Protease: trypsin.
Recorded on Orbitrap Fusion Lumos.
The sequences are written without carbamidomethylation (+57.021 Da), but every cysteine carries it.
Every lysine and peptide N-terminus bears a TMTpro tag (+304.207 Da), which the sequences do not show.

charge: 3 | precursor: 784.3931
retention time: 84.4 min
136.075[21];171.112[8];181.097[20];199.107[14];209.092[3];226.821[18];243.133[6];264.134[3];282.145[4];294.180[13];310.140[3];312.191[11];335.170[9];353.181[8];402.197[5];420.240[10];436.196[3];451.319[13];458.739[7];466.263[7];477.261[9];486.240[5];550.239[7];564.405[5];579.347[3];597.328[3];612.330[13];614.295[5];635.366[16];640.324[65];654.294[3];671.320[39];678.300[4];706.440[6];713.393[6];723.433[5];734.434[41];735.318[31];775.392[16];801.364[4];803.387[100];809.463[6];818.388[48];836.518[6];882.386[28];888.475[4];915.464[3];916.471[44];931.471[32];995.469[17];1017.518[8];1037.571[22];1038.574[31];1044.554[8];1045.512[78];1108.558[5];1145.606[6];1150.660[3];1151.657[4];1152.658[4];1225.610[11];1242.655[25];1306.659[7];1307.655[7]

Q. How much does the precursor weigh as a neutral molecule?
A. The expression (m/z − 1.00728) × 3 evaluates to 2350.157 Da.

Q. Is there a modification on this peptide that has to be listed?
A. Yes (oxidation on M16).

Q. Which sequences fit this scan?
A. DGYYLEPTILFGQNNM[+15.9949]R [very high]

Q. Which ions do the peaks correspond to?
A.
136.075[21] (imm. Y);171.112[8] (int PT-CO);181.097[20] (int PT-H2O);199.107[14] (int PT);209.092[3] (?);226.821[18] (?);243.133[6] (int LE);264.134[3] (?);282.145[4] (?);294.180[13] (int PTI-H2O);310.140[3] (?);312.191[11] (int PTI);335.170[9] (?);353.181[8] (?);402.197[5] (?);420.240[10] (b1);436.196[3] (y3);451.319[13] (?);458.739[7] (?);466.263[7] (?);477.261[9] (b2);486.240[5] (y4-CH4SO);550.239[7] (y4);564.405[5] (?);579.347[3] (?);597.328[3] (?);612.330[13] (a3);614.295[5] (y5-CH4SO);635.366[16] (?);640.324[65] (b3);654.294[3] (?);671.320[39] (y6-CH4SO);678.300[4] (y5);706.440[6] (?);713.393[6] (?);723.433[5] (?);734.434[41] (?);735.318[31] (y6);775.392[16] (a4);801.364[4] (?);803.387[100] (b4);809.463[6] (?);818.388[48] (y7-CH4SO);836.518[6] (?);882.386[28] (y7);888.475[4] (a5);915.464[3] (?);916.471[44] (b5);931.471[32] (y8-CH4SO);995.469[17] (y8);1017.518[8] (a6);1037.571[22] (?);1038.574[31] (?);1044.554[8] (y9-CH4SO);1045.512[78] (b6);1108.558[5] (y9);1145.606[6] (y10-CH4SO);1150.660[3] (?);1151.657[4] (?);1152.658[4] (?);1225.610[11] (b8-H2O);1242.655[25] (y11-CH4SO);1306.659[7] (y11);1307.655[7] (y11 isotope)
Likely also present: TTQVPPSALLPLNPEQLAR, 3+, precursor 783.79. Ions: b3 635.366, y6 713.393, b4 734.434, y9 1037.571, y10 1150.660